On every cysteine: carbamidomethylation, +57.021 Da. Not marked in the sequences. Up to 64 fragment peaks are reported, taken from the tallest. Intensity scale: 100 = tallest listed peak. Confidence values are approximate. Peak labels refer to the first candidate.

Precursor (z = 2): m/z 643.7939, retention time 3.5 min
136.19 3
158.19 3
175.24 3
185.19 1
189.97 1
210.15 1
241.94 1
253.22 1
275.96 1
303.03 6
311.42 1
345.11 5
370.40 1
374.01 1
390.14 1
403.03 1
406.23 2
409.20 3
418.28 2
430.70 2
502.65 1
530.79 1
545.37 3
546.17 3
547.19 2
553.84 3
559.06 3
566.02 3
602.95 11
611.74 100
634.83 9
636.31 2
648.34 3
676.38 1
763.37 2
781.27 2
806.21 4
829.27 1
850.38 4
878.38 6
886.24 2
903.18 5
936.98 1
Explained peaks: 175.24 is y1 +R | 409.20 is y3 +M(ox)S | 676.38 is b5 | 763.37 is b6 +S | 878.38 is b7 +D | 158.19 is y1-NH3 | 418.28 is y7-H2O^2 | 303.03 is b2-NH3 | 545.37 is b4-H2O | 546.17 is b4-NH3 | 648.34 is a5 | 850.38 is a7 | 634.83 is precursor-H2O^2
Rank 1: YRNELSDM(ox)SR (strong)
Modified residues: oxidation on M8 | Molecular formula: C51H83N17O20S | Calculated monoisotopic mass: 1285.5721 Da | Precursor error: +0.9 ppm | Share of listed intensity explained: 22% | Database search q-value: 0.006 | Precursor neutral mass: 1285.573 Da | Stretches of unproven order: Y1-L5, M8-S9

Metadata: Enzymatic digestion was performed using trypsin. Measurements were performed with Orbitrap Fusion Lumos as the instrument. The fragment scans are low resolution (about ±0.5 m/z).